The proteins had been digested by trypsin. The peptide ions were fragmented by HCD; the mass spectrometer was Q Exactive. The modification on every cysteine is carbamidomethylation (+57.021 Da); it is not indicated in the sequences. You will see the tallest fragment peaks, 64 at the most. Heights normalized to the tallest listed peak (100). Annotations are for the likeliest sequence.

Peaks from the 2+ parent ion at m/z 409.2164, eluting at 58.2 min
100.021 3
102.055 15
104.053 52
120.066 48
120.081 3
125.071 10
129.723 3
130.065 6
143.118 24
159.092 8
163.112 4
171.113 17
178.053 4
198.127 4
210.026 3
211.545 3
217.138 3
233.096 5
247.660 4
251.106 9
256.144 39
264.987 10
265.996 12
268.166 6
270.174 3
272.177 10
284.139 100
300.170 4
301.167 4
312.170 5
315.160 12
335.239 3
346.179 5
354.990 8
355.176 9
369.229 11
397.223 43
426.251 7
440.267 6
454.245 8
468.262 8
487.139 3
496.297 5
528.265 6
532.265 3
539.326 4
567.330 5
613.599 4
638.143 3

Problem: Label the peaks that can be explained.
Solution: 120.07 is y1; 251.11 is y2; 171.11 is b2; 268.17 is b3; 454.25 is b4; 567.33 is b5; 102.06 is y1-H2O; 233.10 is y2-H2O; 346.18 is y3-H2O; 143.12 is a2; 426.25 is a4; 355.18 is int. APW; 397.22 is int. PWI; 468.26 is int. APWI; 528.27 is int. PWIM; 104.05 is Imm-M; 159.09 is Imm-W

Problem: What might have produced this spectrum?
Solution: VAPWIMT [confident, 98%]

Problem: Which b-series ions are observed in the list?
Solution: b2, b3, b4 and b5.

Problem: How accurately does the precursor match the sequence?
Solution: That is an error of -2.6 ppm, since the calculated m/z is 409.2175.

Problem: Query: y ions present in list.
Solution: y1 and y2.